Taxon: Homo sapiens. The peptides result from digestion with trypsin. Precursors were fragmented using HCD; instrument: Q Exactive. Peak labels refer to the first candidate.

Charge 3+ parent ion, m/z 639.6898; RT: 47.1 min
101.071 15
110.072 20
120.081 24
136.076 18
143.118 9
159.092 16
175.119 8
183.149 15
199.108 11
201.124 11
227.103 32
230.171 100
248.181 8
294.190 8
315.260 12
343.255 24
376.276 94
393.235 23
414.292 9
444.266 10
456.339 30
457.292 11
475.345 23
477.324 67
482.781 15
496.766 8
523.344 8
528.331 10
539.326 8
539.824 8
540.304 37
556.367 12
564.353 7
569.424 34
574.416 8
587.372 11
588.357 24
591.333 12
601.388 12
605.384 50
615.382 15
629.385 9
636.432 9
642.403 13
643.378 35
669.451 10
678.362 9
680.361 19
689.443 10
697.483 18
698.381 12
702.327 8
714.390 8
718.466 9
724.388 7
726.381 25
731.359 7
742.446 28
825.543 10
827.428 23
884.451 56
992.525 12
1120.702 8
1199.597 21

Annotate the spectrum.
376.276 -> y1+, 477.324 -> y2+, 605.384 -> y3+, 718.466 -> y4+, 393.235 -> b1+, 540.304 -> b2+, 726.381 -> b3+, 827.428 -> b4+, 884.451 -> b5+, 1199.597 -> b8+, 587.372 -> y3-H2O+, 588.357 -> y3-NH3+, 294.190 -> y3-H2O++, 698.381 -> a3+, 201.124 -> int LS, 101.071 -> imm. Q, 120.081 -> imm. F, 136.076 -> imm. Y, 159.092 -> imm. W, 230.171 -> whole tag

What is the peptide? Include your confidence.
1) [TMT6plex]-YFWTGLSDIQTK[TMT6plex] [99%]

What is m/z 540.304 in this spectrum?
The m/z 540.304 peak is b2+, meaning the first 2 residues (YF), charge 1+.

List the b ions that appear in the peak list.
b1, b2, b3, b4, b5 and b8.

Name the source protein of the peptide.
Macrophage mannose receptor 1 (MRC1, P22897), residues 562 to 573.

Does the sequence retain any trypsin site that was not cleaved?
Missed sites: 0.